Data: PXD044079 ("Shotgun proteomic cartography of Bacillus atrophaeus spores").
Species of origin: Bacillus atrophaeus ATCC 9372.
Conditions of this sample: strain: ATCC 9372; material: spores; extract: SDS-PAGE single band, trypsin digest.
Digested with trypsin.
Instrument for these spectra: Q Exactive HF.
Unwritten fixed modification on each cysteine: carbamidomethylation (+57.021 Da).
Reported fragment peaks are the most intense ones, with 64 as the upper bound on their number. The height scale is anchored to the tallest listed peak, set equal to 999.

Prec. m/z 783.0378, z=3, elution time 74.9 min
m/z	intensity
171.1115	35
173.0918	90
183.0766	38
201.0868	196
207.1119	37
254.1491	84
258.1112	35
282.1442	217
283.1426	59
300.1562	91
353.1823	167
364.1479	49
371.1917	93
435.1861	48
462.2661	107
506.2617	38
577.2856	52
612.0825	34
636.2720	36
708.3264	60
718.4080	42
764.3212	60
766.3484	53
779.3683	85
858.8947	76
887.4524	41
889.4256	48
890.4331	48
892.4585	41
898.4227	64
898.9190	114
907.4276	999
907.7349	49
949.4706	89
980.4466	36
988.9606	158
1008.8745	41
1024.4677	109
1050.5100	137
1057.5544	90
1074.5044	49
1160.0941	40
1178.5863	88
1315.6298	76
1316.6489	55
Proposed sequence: EAVAYPGQSEHQTGLAMDISSR
Probability: 99%
Formula: C98H155N29O36S
Precursor mass error: +0.2 ppm
Explained intensity: 78%
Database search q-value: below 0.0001
Source protein: YodJ (BATR1942_08505, A0ABN3ZAT1)
Position in protein: 198-219
Order not fixed by the main ion series: E1-A2, G7-Q8, S9-E10, I19-R22
Peak labels:
171.1115  internal-AV
173.0918  a2
183.0766  b2-H2O
201.0868  b2
282.1442  b3-H2O
300.1562  b3
353.1823  b4-H2O
371.1917  b4
462.2661  y4
577.2856  y5
636.2720  internal-PGQSEH
708.3264  y6
766.3484  y14²⁺
779.3683  y7
858.8947  y16²⁺
892.4585  y8
898.4227  y17-H2O²⁺
898.9190  y17-NH3²⁺
907.4276  y17²⁺
949.4706  y9
980.4466  y18-NH3²⁺
988.9606  y18²⁺
1024.4677  y19²⁺
1050.5100  y10
1178.5863  y11
1315.6298  y12